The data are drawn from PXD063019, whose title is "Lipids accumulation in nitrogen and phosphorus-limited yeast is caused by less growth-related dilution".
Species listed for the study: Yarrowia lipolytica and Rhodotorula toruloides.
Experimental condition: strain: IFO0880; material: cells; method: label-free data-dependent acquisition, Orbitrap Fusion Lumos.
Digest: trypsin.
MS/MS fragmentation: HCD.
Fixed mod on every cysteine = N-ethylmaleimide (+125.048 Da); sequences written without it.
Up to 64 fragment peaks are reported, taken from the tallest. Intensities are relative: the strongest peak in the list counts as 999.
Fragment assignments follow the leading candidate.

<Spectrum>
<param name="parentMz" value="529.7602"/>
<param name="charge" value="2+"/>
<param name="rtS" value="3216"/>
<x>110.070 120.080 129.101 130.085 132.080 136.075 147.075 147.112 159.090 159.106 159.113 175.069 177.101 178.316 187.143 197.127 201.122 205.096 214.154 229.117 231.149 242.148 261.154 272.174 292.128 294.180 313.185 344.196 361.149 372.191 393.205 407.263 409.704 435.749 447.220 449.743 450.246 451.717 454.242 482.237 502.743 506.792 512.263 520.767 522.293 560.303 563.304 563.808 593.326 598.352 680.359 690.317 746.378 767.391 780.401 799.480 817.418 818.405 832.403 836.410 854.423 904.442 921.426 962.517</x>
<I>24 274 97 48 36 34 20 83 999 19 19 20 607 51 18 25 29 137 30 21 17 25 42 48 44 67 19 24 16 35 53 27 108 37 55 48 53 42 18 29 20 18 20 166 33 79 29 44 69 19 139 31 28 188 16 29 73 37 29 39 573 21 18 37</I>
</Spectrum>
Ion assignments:
y1 +K	147.112
y2 +F	294.180
y3 +L	407.263
y5 +GE	593.326
y6 +S	680.359
y7 +S	767.391
y8 +S	854.423
b2 +GF	205.096
b3 +S	292.128
y1-H2O	129.101
y1-NH3	130.085
y8-H2O	836.410
b4-H2O	361.149
a2	177.101
int. SS-CO	147.075
int. SS	175.069
int. GELF	447.220
imm(F)	120.080
Peptide: GFSSSGELFK 75%; or GFSSSADLFK 10%
More than one sequence is compatible with the scan.
Neutral mass: 1057.506 Da